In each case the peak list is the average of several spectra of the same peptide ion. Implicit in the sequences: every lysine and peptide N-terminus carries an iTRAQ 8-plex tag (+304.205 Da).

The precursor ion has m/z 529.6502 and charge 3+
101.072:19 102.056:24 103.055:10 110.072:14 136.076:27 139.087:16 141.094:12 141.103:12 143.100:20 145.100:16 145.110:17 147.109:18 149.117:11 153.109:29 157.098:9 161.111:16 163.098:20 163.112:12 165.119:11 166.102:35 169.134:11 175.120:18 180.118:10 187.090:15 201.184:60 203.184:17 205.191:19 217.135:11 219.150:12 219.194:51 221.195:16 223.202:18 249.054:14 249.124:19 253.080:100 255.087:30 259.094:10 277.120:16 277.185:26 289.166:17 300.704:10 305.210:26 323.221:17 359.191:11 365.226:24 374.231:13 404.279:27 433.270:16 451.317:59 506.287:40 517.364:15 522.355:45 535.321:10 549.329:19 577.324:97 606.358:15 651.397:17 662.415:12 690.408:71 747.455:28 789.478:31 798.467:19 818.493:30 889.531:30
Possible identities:
1. SNALVFEAK 99%
Modified residues: only the fixed ones
Molecular formula: C58[13C]14H119N17[15N]2O20
Monoisotopic mass: 1585.9289 Da
Explained intensity: 30%
Protein match: Intermembrane transport protein PqiB (pqiB, P43671)
Residues: 526-534
Protein's organism: Escherichia coli
Fragment ions:
101.072 19 ?
102.056 24 Imm-E
103.055 10 ?
110.072 14 ?
136.076 27 ?
139.087 16 ?
141.094 12 ?
141.103 12 ?
143.100 20 ?
145.100 16 ?
145.110 17 ?
147.109 18 ?
149.117 11 ?
153.109 29 ?
157.098 9 ?
161.111 16 ?
163.098 20 ?
163.112 12 ?
165.119 11 ?
166.102 35 ?
169.134 11 ?
175.120 18 ?
180.118 10 ?
187.090 15 ?
201.184 60 ?
203.184 17 ?
205.191 19 ?
217.135 11 ?
219.150 12 ?
219.194 51 ?
221.195 16 ?
223.202 18 ?
249.054 14 ?
249.124 19 ?
253.080 100 ?
255.087 30 ?
259.094 10 ?
277.120 16 ?
277.185 26 ?
289.166 17 ?
300.704 10 ?
305.210 26 whole tag
323.221 17 ?
359.191 11 ?
365.226 24 ?
374.231 13 ?
404.279 27 ?
433.270 16 ?
451.317 59 y1
506.287 40 b2
517.364 15 ?
522.355 45 y2
535.321 10 ?
549.329 19 a3
577.324 97 b3
606.358 15 ?
651.397 17 y3
662.415 12 a4
690.408 71 b4
747.455 28 ?
789.478 31 b5
798.467 19 y4
818.493 30 ?
889.531 30 ?

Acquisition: The specimen is from Escherichia coli. Precursors were fragmented using HCD.